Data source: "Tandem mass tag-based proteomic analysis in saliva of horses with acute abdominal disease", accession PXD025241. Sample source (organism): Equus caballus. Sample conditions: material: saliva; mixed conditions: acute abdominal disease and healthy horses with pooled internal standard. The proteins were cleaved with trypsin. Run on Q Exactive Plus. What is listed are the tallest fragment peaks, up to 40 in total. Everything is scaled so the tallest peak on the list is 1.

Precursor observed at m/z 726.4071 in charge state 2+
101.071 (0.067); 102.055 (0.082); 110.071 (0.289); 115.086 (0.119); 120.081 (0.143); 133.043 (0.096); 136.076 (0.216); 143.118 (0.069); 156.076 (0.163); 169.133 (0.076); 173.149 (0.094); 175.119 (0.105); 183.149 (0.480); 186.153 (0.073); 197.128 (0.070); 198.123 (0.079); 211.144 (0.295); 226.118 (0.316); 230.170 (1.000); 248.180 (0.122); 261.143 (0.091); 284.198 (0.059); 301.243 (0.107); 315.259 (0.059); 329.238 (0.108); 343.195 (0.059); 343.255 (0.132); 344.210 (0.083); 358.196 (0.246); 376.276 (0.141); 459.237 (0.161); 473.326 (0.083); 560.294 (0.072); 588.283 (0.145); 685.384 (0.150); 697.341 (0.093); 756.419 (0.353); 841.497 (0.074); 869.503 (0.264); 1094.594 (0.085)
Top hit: [+229.1629]-VNNQALPQPIE - very high, 99%
Chemical formula: C61[13C]4H107N16[15N]O20 | Theoretical neutral mass: 1450.7983 Da | Precursor error: +0.9 ppm | Share of listed intensity explained: 38% | Bonds covered: 6 of 10 | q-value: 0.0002 | Measured neutral mass: 1450.800 Da | Cleavage: one end was not made by the enzyme
Fragment matches:
101.071 (0.067) imm. Q; 102.055 (0.082) imm. E; 110.071 (0.289) none; 115.086 (0.119) none; 120.081 (0.143) none; 133.043 (0.096) none; 136.076 (0.216) none; 143.118 (0.069) none; 156.076 (0.163) none; 169.133 (0.076) none; 173.149 (0.094) none; 175.119 (0.105) none; 183.149 (0.480) none; 186.153 (0.073) none; 197.128 (0.070) none; 198.123 (0.079) none; 211.144 (0.295) none; 226.118 (0.316) none; 230.170 (1.000) tag ion; 248.180 (0.122) none; 261.143 (0.091) y2; 284.198 (0.059) none; 301.243 (0.107) a1; 315.259 (0.059) none; 329.238 (0.108) b1; 343.195 (0.059) none; 343.255 (0.132) none; 344.210 (0.083) none; 358.196 (0.246) y3; 376.276 (0.141) none; 459.237 (0.161) none; 473.326 (0.083) none; 560.294 (0.072) none; 588.283 (0.145) none; 685.384 (0.150) b4; 697.341 (0.093) none; 756.419 (0.353) b5; 841.497 (0.074) none; 869.503 (0.264) b6; 1094.594 (0.085) none